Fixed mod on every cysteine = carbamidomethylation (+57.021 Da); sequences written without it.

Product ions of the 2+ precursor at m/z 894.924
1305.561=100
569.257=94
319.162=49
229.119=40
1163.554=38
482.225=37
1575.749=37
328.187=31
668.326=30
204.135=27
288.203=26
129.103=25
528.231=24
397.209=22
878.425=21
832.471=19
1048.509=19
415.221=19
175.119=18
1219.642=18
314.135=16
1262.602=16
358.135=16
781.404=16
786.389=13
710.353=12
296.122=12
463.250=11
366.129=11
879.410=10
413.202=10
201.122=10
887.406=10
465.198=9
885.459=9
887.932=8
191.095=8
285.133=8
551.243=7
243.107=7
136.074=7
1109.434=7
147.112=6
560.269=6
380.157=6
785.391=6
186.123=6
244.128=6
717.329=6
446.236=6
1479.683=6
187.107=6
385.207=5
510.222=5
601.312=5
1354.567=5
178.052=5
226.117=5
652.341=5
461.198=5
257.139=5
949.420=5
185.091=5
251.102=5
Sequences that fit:
1. VDPSEVDYVNAHGSATK, probability 90%
Mods: none | Elemental formula: C76H117N21O29 | Monoisotopic mass: 1787.8326 Da | Bond coverage: 4 of 16 | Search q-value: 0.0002 | Protein: Actinorhodin polyketide putative beta-ketoacyl synthase 1 (SRIMR7_02395, A0ABY3YSM3) | Measured neutral mass: 1787.833 Da
Peak annotations: y1-H2O (129.10), immonium Y (136.07), y1 (147.11), a2 (187.11), y5 (463.25), b5-H2O (510.22), b5 (528.23), y8 (785.39)

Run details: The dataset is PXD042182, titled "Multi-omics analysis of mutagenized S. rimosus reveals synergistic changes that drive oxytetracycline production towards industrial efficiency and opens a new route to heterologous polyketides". The sample was obtained from Streptomyces rimosus subsp. rimosus. Sample conditions: material: cells. Digestion protease: trypsin. Acquisition instrument: Q Exactive HF. Note that fragments of known charge are reported as if singly charged.